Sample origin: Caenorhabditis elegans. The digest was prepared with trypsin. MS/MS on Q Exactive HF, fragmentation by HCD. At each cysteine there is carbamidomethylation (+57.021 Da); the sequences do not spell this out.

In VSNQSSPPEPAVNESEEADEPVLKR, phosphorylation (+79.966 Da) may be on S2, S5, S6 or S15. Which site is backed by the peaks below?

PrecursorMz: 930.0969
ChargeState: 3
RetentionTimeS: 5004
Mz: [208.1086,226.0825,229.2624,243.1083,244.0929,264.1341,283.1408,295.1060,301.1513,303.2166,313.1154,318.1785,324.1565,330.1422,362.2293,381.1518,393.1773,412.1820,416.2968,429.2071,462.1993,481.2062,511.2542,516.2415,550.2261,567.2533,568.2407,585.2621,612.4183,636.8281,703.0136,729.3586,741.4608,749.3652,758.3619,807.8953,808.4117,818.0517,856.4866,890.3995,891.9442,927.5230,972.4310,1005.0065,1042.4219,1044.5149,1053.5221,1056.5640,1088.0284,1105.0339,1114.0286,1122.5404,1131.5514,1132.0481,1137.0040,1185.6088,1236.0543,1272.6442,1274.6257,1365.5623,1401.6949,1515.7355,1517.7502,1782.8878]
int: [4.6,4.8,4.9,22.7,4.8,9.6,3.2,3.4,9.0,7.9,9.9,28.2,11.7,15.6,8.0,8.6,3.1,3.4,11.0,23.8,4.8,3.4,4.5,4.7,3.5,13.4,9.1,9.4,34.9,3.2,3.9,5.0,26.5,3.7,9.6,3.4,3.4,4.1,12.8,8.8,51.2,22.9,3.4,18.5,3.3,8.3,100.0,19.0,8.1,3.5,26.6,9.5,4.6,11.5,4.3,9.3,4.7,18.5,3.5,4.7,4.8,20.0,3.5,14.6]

Answer: S6 (VSNQSS[Phospho]PPEPAVNESEEADEPVLKR). The evidence from b5 at 516.2415 and y20(2+) at 1137.0040 fits S6 and not S5. S6 accounts for b3 at 301.1513, b4 at 429.2071 and b5 at 516.2415, which S2 cannot do. The fragment evidence, y16(2+) at 891.9442, y19(2+) at 1053.5221 and y13 at 1515.7355, agrees with S6 but not with S15.

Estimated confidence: 0.99
Fragment ions:
226.0825	int NE-18
243.1083	int NQ
244.0929	int NE
283.1408	b3-18
301.1513	b3
303.2166	y2
324.1565	int PPE
330.1422	int SNQ
362.2293	y6-18(2+)
412.1820	b4-17
416.2968	y3
429.2071	b4
511.2542	int PAVNE
516.2415	b5
585.2621	b6-98
612.4183	y5
636.8281	y11(2+)
741.4608	y6
749.3652	y13-18(2+)
758.3619	y13(2+)
807.8953	y14(2+)
856.4866	y7
891.9442	y16(2+)
927.5230	y8
1005.0065	y18(2+)
1044.5149	y19-18(2+)
1053.5221	y19(2+)
1056.5640	y9
1088.0284	y20-98(2+)
1131.5514	y21-98(2+)
1132.0481	y21-98(2+)+i
1137.0040	y20(2+)
1185.6088	y10
1236.0543	y22-17(2+)
1272.6442	y11
1401.6949	y12
1515.7355	y13
1782.8878	y16